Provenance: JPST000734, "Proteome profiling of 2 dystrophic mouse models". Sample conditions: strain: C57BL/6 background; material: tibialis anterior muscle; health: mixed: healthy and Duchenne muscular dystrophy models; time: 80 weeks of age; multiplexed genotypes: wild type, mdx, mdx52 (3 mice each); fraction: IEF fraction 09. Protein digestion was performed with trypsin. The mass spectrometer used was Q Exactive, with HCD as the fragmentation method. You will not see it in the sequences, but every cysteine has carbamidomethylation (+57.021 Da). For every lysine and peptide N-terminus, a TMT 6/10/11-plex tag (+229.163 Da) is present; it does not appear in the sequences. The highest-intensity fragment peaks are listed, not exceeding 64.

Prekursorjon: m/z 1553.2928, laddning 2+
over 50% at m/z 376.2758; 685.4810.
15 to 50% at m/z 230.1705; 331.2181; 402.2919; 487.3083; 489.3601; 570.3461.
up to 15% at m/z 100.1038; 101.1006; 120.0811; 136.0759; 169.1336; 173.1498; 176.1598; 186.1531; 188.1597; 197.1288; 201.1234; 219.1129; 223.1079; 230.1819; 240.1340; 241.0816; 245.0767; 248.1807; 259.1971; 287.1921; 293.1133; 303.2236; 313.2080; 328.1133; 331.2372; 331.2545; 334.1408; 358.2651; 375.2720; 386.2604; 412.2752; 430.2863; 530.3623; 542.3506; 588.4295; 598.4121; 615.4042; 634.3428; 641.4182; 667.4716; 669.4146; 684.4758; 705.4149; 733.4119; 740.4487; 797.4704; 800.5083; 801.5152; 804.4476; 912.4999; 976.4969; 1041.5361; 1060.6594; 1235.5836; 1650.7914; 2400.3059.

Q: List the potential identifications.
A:
- TVGM[+15.9949]VAGDEESYEVFADLFDPVIK - 99%

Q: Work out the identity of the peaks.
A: [(685.4810, "y4"), (376.2758, "y1"), (230.1705, "tag ion"), (489.3601, "y2"), (487.3083, "b3"), (331.2181, "b1"), (570.3461, "b4-CH4SO"), (402.2919, "a2"), (669.4146, "b5-CH4SO"), (430.2863, "b2"), (912.4999, "b8-CH4SO"), (303.2236, "a1"), (120.0811, "F immonium"), (634.3428, "b4"), (136.0759, "Y immonium"), (197.1288, "internal PV"), (588.4295, "y3"), (733.4119, "b5"), (169.1336, "internal PV-CO"), (740.4487, "b6-CH4SO"), (293.1133, "internal YE"), (976.4969, "b8"), (804.4476, "b6"), (797.4704, "b7-CH4SO"), (334.1408, "internal FAD"), (705.4149, "a5"), (358.2651, "y1-H2O"), (1041.5361, "b9-CH4SO"), (800.5083, "y5"), (412.2752, "b2-H2O"), (219.1129, "internal FA"), (245.0767, "internal DE"), (1060.6594, "y7"), (667.4716, "y4-H2O")]